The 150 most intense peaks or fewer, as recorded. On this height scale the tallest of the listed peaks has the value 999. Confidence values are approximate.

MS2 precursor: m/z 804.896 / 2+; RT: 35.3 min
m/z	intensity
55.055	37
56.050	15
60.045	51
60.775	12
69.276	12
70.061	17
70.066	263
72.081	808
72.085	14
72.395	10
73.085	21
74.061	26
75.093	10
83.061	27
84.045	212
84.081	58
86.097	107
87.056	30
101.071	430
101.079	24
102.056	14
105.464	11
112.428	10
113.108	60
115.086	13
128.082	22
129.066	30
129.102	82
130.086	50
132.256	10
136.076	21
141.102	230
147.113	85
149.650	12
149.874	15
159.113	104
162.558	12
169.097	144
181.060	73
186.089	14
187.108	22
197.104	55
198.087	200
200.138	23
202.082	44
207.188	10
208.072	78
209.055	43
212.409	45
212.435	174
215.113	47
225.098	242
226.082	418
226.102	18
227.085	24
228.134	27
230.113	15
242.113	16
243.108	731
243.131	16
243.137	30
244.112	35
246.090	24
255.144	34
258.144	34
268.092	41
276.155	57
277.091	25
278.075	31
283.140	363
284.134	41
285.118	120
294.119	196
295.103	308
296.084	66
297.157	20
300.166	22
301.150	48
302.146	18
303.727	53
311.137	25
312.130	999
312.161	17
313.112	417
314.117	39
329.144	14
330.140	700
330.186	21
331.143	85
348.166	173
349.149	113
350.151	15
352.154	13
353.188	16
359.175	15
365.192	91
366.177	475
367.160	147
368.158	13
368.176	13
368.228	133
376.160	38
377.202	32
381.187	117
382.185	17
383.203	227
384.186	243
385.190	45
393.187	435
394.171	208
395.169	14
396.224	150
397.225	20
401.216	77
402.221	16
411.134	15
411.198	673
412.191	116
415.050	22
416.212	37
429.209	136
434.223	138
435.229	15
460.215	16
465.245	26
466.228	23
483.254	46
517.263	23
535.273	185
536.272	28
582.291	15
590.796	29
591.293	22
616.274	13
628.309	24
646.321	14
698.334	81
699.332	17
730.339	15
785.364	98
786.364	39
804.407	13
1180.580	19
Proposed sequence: QNSVPANISYTGTEK (99%)
Modifications: none; Elemental formula: C68H109N19O26; Intensity explained: 67%; Bonds covered: 10 of 14; Observed mass: 1607.777 Da
Peak labels:
y1	147.11
y2	276.16
y3	377.20
y4	434.22
y5	535.27
y6	698.33
y7	785.36
y7++	393.19
y11	1180.58
y11++	590.80
b2	243.11
b3	330.14
b4	429.21
y1-H2O	129.10
y1-NH3	130.09
y2-H2O	258.14
y4-H2O	416.21
y5-H2O	517.26
b2-H2O	225.10
b2-NH3	226.08
b3-H2O	312.13
b3-NH3	313.11
b4-H2O	411.20
a1	101.07
a2	215.11
a3	302.15
a4	401.22
PA-CO internal	141.10
SV-CO internal	159.11
PA internal	169.10
AN internal	186.09
SV internal	187.11
NI-CO internal	200.14
NS internal	202.08
NI internal	228.13
PAN internal	283.14
NSV internal	301.15
PANI internal	396.22
PANIS internal	483.25
PANISY internal	646.32
imm S	60.05
imm P	70.07
imm V	72.08
imm T	74.06
imm E-H2O	84.05
imm K-NH3	84.08
imm L/I	86.10
imm N	87.06
imm E	102.06
imm Y	136.08
imm V isotope	73.09
b2-H2O isotope	226.10
b2-NH3 isotope	227.09
b2 isotope	244.11
b3-NH3 isotope	314.12
b3 isotope	331.14
PANI internal isotope	397.23
a4 isotope	402.22
y4 isotope	435.23
y5 isotope	536.27
y11++ isotope	591.29
y6 isotope	699.33
y7 isotope	786.36

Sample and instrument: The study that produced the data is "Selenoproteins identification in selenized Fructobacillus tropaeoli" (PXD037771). Sample origin: Fructobacillus tropaeoli. Conditions of this sample: strain: CRL 2034; material: cell-free extract; medium: MRSf; time: 24 h growth; extract: size-exclusion chromatography selenium peak fraction, trypsin digest. The proteins underwent trypsin digestion. Fragmentation by HCD; spectra measured on Q Exactive HF.